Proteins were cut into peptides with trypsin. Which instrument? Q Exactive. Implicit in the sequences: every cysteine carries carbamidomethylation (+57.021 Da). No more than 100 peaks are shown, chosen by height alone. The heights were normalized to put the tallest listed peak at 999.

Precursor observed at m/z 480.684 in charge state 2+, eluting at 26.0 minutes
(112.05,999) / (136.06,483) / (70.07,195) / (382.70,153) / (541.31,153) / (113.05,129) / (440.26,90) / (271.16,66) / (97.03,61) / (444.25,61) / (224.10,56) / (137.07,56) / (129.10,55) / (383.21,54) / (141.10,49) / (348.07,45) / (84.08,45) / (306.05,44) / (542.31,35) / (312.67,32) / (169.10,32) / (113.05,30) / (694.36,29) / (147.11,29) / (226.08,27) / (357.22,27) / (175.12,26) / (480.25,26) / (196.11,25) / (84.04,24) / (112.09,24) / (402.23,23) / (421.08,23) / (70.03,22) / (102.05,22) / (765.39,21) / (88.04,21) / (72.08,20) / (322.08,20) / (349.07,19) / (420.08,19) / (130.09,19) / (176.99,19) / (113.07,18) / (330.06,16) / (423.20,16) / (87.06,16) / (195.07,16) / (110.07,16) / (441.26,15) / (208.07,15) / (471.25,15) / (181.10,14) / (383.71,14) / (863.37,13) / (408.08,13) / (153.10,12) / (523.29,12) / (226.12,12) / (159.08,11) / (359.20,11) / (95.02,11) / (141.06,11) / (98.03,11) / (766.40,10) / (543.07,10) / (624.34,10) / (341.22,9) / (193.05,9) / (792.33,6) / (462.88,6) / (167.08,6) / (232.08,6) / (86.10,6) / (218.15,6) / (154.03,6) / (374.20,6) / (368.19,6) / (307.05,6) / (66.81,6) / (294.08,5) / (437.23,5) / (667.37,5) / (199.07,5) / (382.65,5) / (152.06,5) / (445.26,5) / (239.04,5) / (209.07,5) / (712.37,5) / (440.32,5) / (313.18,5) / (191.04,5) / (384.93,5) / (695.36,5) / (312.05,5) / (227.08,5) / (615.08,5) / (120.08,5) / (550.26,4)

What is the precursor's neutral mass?
959.353 Da, obtained as 2 × (m/z − 1.00728).

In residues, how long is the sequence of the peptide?
8 residues in total.

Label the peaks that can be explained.
y1 +R: 175.12
y4 +PAT: 444.25
y5 +P: 541.31
y5++: 271.16
b2 +S(ph)A: 239.04
y5-H2O: 523.29
y6-H3PO4: 624.34
y6-H3PO4++: 312.67
b2-H3PO4: 141.06
b3-H3PO4: 322.08
imm(P): 70.07
imm(R-NH3): 112.09
y6-H3PO4++ iso1: 313.18
y4 iso1: 445.26
y5 iso1: 542.31

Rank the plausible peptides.
S(ph)AT(ph)PPATR (prob. 99%)

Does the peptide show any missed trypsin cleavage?
No missed cleavages.

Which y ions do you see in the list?
y1, y4 and y5.